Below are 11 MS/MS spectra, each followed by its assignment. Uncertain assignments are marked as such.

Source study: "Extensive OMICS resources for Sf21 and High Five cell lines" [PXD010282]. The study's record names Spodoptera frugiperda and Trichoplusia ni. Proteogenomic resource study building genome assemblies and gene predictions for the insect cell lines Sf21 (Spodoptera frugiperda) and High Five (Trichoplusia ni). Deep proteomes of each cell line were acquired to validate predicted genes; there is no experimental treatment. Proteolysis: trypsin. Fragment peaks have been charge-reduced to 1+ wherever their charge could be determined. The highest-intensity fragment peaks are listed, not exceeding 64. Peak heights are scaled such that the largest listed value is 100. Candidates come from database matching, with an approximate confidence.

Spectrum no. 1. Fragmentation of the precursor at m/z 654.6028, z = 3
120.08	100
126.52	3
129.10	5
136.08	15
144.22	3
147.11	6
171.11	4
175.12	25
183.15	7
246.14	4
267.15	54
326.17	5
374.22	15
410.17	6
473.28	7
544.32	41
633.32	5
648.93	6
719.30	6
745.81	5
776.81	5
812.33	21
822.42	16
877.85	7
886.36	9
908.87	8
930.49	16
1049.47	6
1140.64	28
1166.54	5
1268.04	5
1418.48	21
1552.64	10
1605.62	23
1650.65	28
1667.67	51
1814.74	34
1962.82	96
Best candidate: FFDANYGGTEYDAVAQR, carrying a calcium ion in place of two protons (+37.947 Da) at an undetermined site
Posterior probability: 90%
Could also be: none in contention
Peak annotations: immonium F 120.08, a2 267.15, y15 1667.67, y5 544.32, y16 1814.74, y15-NH3 1650.65, y1 175.12, b12 1418.48, y7 822.42, immonium Y 136.08, y3 374.22, y14 1552.64, y4 473.28, prec-NH3^3+ 648.93, b3 410.17, y14^2+ 776.81, internal-AV 171.11

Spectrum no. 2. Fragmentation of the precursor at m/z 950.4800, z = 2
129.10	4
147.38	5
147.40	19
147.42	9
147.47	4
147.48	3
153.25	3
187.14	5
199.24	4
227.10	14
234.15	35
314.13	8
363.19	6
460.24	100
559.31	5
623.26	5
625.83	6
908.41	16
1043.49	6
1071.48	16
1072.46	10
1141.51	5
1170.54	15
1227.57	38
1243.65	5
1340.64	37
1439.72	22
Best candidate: LANVEEHDYVGLVPESK as its M+1 isotope
Posterior probability: 99%
Could also be: none in contention
Modified residues: none
Calculated monoisotopic mass: 1897.9422 Da
Share of listed intensity explained: 79%
Bonds covered: 9 of 16
Peak annotations: y4 460.24, b11 1227.57, b12 1340.64, y2 234.15, b13 1439.72, b8 908.41, b9 1071.48, b10 1170.54, internal-PE 227.10, internal-PES 314.13, y3 363.19, y5 559.31, y11 1243.65, y1-H2O 129.10

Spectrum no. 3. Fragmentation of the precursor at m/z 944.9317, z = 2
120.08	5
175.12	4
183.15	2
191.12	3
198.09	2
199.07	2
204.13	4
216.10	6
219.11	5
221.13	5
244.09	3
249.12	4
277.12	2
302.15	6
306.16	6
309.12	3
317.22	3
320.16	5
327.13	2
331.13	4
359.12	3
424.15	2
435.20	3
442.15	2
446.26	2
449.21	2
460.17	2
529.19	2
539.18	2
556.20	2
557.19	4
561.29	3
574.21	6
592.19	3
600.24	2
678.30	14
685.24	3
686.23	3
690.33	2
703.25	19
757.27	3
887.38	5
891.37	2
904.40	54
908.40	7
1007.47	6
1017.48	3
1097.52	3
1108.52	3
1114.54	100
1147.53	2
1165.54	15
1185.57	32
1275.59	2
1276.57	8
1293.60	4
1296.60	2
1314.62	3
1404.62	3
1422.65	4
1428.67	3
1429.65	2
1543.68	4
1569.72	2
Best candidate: FATFEQGTVW(+31.99)EDELGK
Posterior probability: 90%
Could also be: none in contention
Modified residues: dioxidation on W10
Calculated monoisotopic mass: 1887.8527 Da
Mass error: -2.0 ppm
Share of listed intensity explained: 23%
Bonds covered: 13 of 15
Peak annotations: y10 1165.54, y11-NH3 1276.57, y7 908.40, b3-H2O 302.15, y8 1007.47, b2 219.11, immonium F 120.08, b3 320.16, y2 204.13, y11 1293.60, y12 1422.65, y5 561.29, y3 317.22, a2 191.12, y12-H2O 1404.62, internal-W(+31.99)EDE 592.19, y9 1108.52, y13 1569.72, y7-NH3 891.37, y4 446.26, y11-H2O 1275.59, y6 690.33, y10-H2O 1147.53, b4-H2O 449.21

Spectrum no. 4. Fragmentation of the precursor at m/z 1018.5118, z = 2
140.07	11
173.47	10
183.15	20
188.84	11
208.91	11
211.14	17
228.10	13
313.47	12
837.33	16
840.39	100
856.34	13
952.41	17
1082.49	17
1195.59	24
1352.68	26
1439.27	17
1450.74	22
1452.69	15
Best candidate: STGEPIVGVINQPFYDNGK as its M+1 isotope
Posterior probability: 60%
Could also be: other (40%)
Peak annotations: y7 840.39, y10 1195.59, y13 1450.74, internal-PI-CO 183.15, y9 1082.49, internal-PI 211.14, b3-H2O 228.10

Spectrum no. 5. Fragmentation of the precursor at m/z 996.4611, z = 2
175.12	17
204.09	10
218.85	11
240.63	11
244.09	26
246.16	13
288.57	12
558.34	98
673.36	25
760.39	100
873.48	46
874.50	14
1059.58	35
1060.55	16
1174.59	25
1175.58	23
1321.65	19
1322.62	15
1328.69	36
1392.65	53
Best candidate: GEGLDQAM(+15.99)DWLSN(+0.98)ALQAR
Posterior probability: 98%
Could also be: none in contention
Modified residues: oxidation on M8 and deamidation on N13
Calculated monoisotopic mass: 1990.9055 Da
Mass error: +1.1 ppm
Share of listed intensity explained: 67%
Bonds covered: 9 of 17
Peak annotations: y7 760.39, y5 558.34, y12 1392.65, y8 873.48, b3 244.09, y6 673.36, y10 1174.59, y1 175.12, y2 246.16

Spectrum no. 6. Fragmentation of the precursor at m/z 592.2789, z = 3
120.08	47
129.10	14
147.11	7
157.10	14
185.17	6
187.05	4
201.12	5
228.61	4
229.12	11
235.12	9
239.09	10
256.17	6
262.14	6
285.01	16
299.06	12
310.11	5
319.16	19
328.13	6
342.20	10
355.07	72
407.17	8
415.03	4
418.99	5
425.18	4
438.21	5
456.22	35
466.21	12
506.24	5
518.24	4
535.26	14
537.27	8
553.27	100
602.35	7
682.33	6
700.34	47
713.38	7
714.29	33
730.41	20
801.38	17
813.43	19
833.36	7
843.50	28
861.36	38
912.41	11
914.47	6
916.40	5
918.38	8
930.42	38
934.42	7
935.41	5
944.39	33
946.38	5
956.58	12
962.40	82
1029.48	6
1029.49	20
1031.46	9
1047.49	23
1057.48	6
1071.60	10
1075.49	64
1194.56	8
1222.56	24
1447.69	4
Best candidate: C(+39.99)ALDRDFTLFPHGDK
Posterior probability: 70%
Could also be: other (30%)
Peak annotations: y5 553.27, b8 962.40, b9 1075.49, y6 700.34, immonium F 120.08, b7 861.36, y4 456.22, b6 714.29, b8-H2O 944.39, b10 1222.56, a9 1047.49, y7 813.43, y3 319.16, y5-H2O 535.26, y1-H2O 129.10, internal-LD 229.12, internal-PH 235.12, internal-PHGD 407.17, a10 1194.56, a7 833.36, y1 147.11, y8 914.47, y2 262.14, y6-H2O 682.33, b9-H2O 1057.48, y4-H2O 438.21, internal-HGD 310.11, internal-LD-CO 201.12, y12 1447.69, a2 187.05, y4^2+ 228.61

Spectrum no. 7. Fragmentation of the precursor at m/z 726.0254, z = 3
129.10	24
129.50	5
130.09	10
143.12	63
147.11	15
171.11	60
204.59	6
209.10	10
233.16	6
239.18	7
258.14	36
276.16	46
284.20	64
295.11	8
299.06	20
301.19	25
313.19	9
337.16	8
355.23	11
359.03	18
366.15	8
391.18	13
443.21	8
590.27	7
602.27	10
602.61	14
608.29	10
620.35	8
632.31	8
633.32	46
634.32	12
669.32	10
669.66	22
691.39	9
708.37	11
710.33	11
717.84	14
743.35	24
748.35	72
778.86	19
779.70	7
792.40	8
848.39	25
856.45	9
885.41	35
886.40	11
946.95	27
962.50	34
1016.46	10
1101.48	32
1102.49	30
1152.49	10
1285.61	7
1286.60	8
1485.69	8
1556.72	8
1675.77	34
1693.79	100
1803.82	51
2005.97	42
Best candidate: AVLAQHAEAALSEHN(+0.98)NKDEK
Posterior probability: 80%
Could also be: AVLAQHAEAALSEHNN(+0.98)KDEK (15%)
The fragments leave the site open.
Peak annotations (best match): y15 1693.79, y6 748.35, b3 284.20, a2 143.12, b2 171.11, y16-H2O 1803.82, y5 633.32, y2 276.16, y18 2005.97, y2-H2O 258.14, y7 885.41, y15-H2O 1675.77, b10 962.50, y9 1101.48, y17^2+ 946.95, y13^2+ 743.35, y1-H2O 129.10, y14^2+ 778.86, y1 147.11, y3 391.18, b4 355.23, internal-HA 209.10, y1-NH3 130.09, b7 691.39, internal-LAQ 313.19, b6 620.35, internal-AQH 337.16, y14 1556.72, y13 1485.69, y7^2+ 443.21, y11 1285.61

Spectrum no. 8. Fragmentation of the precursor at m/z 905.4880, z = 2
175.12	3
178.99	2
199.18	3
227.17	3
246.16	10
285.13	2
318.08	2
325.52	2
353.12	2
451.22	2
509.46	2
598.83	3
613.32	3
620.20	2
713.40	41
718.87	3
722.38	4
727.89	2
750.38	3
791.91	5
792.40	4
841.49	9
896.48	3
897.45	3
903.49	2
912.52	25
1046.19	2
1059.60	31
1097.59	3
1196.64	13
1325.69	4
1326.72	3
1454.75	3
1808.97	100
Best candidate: LLEQEHFAKPQIEAR as its M+1 isotope
Posterior probability: 99%
Could also be: none in contention
Modified residues: none
Calculated monoisotopic mass: 1807.9581 Da
Share of listed intensity explained: 89%
Bonds covered: 9 of 14
Peak annotations: prec 1808.97, y6 713.40, y9 1059.60, y8 912.52, y10 1196.64, y2 246.16, y7 841.49, y13^2+ 791.91, y11 1325.69, a6 722.38, prec-NH3^2+ 896.48, b5 613.32, a2 199.18, b7 897.45, b2 227.17, b6 750.38, y12-NH3^2+ 718.87, y1 175.12, y10^2+ 598.83, internal-HF 285.13

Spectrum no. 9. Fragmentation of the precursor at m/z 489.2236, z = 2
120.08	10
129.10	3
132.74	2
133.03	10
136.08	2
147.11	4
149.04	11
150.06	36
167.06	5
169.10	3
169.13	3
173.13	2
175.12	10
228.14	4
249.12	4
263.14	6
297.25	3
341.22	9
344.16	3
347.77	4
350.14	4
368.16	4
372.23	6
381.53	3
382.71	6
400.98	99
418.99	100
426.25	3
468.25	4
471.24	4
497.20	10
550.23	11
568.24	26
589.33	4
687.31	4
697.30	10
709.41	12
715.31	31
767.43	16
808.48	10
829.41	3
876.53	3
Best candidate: ETHEAFLM
Posterior probability: 99%
Could also be: none in contention
Modified residues: none
Calculated monoisotopic mass: 976.4324 Da
Mass error: +0.2 ppm
Share of listed intensity explained: 30%
Bonds covered: 5 of 7
Peak annotations: y1 150.06, b6 715.31, b5 568.24, b5-H2O 550.23, b4 497.20, immonium F 120.08, b6-H2O 697.30, y2 263.14, b3 368.16, a6 687.31, b3-H2O 350.14

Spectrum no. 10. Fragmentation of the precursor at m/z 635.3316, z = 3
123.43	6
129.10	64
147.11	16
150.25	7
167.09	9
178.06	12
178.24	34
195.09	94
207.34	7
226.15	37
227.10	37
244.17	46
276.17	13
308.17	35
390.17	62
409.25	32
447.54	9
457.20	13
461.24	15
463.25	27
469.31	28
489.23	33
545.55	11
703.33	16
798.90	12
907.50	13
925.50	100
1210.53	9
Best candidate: GHIMTYFKPTEEPKPK as its M+1 isotope
Posterior probability: 90%
Could also be: none in contention
Modified residues: none
Calculated monoisotopic mass: 1901.9710 Da
Share of listed intensity explained: 69%
Bonds covered: 7 of 15
Peak annotations: y8 925.50, b2 195.09, y1-H2O 129.10, y2 244.17, internal-EP 227.10, y2-H2O 226.15, b3 308.17, y4 469.31, y8^2+ 463.25, y1 147.11, b6 703.33, internal-FK 276.17, y8-H2O 907.50, internal-PTEE 457.20, a2 167.09

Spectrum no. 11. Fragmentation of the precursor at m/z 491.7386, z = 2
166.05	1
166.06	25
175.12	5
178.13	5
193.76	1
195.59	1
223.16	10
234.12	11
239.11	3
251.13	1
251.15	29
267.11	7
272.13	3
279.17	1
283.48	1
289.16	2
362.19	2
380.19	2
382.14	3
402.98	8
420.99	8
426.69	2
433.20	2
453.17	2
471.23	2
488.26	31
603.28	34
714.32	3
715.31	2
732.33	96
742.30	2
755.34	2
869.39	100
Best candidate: IHEDAQNR
Posterior probability: 99%
Could also be: none in contention
Modified residues: none
Calculated monoisotopic mass: 981.4628 Da
Mass error: -0.2 ppm
Share of listed intensity explained: 81%
Bonds covered: 6 of 7
Peak annotations: y7 869.39, y6 732.33, y5 603.28, y4 488.26, b2 251.15, a2 223.16, internal-HE 267.11, y1 175.12, internal-HE-CO 239.11, y6-H2O 714.32, y2-NH3 272.13, internal-HED 382.14, b3 380.19, y6-NH3 715.31, y4-NH3 471.23, y2 289.16